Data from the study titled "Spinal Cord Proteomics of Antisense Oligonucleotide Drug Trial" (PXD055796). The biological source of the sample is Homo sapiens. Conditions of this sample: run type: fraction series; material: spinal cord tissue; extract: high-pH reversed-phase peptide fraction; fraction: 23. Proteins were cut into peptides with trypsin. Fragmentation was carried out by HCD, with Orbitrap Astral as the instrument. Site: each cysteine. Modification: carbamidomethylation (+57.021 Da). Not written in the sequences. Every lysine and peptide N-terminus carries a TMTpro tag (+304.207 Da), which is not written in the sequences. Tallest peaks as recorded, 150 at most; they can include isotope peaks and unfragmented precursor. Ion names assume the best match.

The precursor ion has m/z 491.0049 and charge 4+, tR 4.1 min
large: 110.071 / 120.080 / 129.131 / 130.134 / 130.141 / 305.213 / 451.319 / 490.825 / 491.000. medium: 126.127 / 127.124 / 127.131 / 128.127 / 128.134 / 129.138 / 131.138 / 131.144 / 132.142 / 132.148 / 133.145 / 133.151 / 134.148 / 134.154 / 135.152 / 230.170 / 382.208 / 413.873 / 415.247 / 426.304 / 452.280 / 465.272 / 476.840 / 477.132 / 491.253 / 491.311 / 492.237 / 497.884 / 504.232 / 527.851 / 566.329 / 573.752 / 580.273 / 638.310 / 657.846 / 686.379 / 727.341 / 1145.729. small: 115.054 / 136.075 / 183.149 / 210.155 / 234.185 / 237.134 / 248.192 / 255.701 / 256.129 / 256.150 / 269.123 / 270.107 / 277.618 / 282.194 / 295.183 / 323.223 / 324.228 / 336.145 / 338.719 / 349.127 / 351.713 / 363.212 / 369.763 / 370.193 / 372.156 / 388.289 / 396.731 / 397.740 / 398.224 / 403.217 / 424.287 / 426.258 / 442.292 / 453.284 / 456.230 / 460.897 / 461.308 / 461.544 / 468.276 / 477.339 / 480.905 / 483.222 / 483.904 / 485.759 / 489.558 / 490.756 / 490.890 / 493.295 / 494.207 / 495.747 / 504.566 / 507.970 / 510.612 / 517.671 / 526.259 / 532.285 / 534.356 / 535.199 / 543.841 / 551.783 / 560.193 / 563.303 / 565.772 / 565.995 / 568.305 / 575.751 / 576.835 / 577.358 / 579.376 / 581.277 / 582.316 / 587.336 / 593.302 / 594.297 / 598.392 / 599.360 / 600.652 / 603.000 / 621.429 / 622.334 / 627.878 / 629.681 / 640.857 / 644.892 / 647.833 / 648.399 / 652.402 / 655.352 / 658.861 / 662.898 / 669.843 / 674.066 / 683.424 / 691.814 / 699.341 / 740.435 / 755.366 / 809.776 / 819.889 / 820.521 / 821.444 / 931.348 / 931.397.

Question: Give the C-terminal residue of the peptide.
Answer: K (lysine).

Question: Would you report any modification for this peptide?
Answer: None to report.

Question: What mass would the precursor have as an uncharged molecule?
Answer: 1959.990 Da, found by subtracting 1.00728 from the m/z and multiplying the difference by 4.

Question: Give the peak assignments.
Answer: 451.319 y1, 579.376 y2, 638.310 y7++, 755.366 y9++, 452.280 b1, 686.379 b3, 485.759 b5++, 565.772 b6++, 691.814 b8++, 461.544 b8+++, 504.232 b9+++, 403.217 b4-H2O++, 424.287 a1, 491.000 precursor++++, 560.193 FCHD internal, 110.071 Imm-H, 120.080 Imm-F, 305.213 tag ion, 126.127 tag reporter, 127.124 tag reporter, 127.131 tag reporter, 128.127 tag reporter, 128.134 tag reporter, 129.131 tag reporter, 129.138 tag reporter, 130.134 tag reporter, 130.141 tag reporter, 131.138 tag reporter, 131.144 tag reporter, 132.142 tag reporter, 132.148 tag reporter, 133.145 tag reporter, 133.151 tag reporter, 134.148 tag reporter, 134.154 tag reporter, 135.152 tag reporter, 453.284 b1 isotope, 491.253 precursor++++ isotope, 504.566 b9+++ isotope

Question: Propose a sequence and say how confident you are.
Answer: FFSHFCHDQK
Match probability: 99%

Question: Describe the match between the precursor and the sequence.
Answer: Against the calculated m/z of 491.0050, the error is -0.3 ppm.

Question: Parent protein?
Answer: Leucine--tRNA ligase, mitochondrial (LARS2, Q15031), residues 573 to 582.

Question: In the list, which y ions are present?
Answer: y1, y2, y7 and y9.

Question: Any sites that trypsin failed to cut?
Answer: Missed cleavages: none.